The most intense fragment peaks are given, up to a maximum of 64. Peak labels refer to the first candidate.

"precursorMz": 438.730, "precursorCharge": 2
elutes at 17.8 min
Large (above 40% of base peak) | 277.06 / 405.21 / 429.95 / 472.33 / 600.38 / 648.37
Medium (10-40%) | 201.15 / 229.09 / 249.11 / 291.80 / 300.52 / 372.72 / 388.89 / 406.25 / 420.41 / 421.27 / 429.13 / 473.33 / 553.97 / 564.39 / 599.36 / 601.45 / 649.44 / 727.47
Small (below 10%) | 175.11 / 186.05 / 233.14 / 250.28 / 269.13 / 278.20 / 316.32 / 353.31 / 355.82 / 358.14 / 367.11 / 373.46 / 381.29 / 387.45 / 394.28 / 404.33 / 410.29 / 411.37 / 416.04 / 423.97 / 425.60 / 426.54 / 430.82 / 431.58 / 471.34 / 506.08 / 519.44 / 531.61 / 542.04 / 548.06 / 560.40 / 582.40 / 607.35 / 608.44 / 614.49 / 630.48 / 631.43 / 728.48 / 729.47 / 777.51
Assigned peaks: {"y2 +EE": 277.06, "y3 +K": 405.21, "b3 +FLP": 358.14, "b4 +N": 472.33, "b5 +K": 600.38, "y5-NH3": 599.36, "b5-H2O": 582.40, "a2": 233.14, "parent-H2O 2+": 429.95, "y3 iso1": 406.25, "b4 iso1": 473.33, "b5 iso1": 601.45}
Peptide matches:
1) FLPNKEE 0.60
2) FAPRC(cam)PK at M+1 0.05
3) something unlisted 0.35
More than one peptide fits the precursor and some of the fragments.

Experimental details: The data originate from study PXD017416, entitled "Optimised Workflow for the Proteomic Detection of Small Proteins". The sample was taken from Bacillus subtilis subsp. subtilis str. 168. Sample conditions: strain: 168 trp+; material: cells (intracellular proteins); extract: Arg-C digest; method: LTQ Orbitrap Elite, CID. MS2 fragmentation method: CID. The fragment scans are low resolution (about ±0.5 m/z).